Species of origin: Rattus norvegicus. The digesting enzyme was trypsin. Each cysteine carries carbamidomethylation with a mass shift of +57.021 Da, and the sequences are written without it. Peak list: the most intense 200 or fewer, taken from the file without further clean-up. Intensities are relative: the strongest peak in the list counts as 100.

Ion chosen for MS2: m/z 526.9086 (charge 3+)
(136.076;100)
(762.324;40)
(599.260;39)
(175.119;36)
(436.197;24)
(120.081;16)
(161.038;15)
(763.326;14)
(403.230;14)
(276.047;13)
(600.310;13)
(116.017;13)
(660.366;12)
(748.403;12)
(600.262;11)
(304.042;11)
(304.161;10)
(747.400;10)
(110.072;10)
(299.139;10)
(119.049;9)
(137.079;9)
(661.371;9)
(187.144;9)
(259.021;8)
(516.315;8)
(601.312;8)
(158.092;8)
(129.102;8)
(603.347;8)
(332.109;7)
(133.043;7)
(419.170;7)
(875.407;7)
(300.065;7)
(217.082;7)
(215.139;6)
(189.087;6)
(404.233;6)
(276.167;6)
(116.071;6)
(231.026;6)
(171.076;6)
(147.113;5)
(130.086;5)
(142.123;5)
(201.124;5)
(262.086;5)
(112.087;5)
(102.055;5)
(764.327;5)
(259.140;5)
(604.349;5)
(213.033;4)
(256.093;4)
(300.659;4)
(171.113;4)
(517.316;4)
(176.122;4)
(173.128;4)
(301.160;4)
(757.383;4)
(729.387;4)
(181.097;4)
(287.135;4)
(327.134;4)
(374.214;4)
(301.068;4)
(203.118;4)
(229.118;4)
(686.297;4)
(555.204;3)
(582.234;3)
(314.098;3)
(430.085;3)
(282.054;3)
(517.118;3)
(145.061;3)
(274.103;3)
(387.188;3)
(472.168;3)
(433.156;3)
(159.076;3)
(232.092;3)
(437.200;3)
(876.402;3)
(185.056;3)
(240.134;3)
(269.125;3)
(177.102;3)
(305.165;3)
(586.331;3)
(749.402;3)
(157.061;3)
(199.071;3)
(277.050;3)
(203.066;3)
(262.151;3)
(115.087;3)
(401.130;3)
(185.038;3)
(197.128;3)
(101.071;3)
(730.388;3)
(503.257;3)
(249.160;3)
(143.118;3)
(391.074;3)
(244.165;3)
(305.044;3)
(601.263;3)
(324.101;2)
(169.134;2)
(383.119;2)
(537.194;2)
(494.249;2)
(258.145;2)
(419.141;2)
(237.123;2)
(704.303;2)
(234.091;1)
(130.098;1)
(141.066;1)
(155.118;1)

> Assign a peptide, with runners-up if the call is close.
LTSEDSAIYYCTR
Match probability: 0.99
Also possible: none close

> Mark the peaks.
136.076 -> Imm-Y | 762.324 -> y5 | 599.260 -> y4 | 175.119 -> y1 | 436.197 -> y3 | 763.326 -> y5 M+1 | 600.262 -> y4 M+1 | 299.139 -> int YY-CO | 137.079 -> Imm-Y M+1 | 187.144 -> a2 | 158.092 -> y1-NH3 | 332.109 -> int SED | 133.043 -> Imm-C(cam) | 419.170 -> y3-NH3 | 875.407 -> y6 | 217.082 -> int SE | 215.139 -> b2 | 189.087 -> int TS | 276.167 -> y2 | 171.076 -> int TS-H2O | 262.086 -> int CT | 112.087 -> Imm-R-NH3 | 102.055 -> Imm-E | 764.327 -> y5 M+2 | 259.140 -> y2-NH3 | 256.093 -> int DSA-H2O | 176.122 -> y1 M+1 | 327.134 -> int YY | 686.297 -> b7-H2O | 582.234 -> y4-NH3 | 314.098 -> int SED-H2O | 274.103 -> int DSA | 387.188 -> int DSAI | 433.156 -> int TSED | 159.076 -> int SA | 437.200 -> y3 M+1 | 185.056 -> int DS-H2O | 199.071 -> int SE-H2O | 203.066 -> int DS | 197.128 -> b2-H2O | 601.263 -> y4 M+2 | 324.101 -> int YC | 419.141 -> int SEDS | 704.303 -> b7 | 234.091 -> int CT-CO | 141.066 -> int SA-H2O

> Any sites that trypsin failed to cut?
No, none.

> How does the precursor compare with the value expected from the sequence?
theoretical_mz=526.9083; error=+0.5 ppm.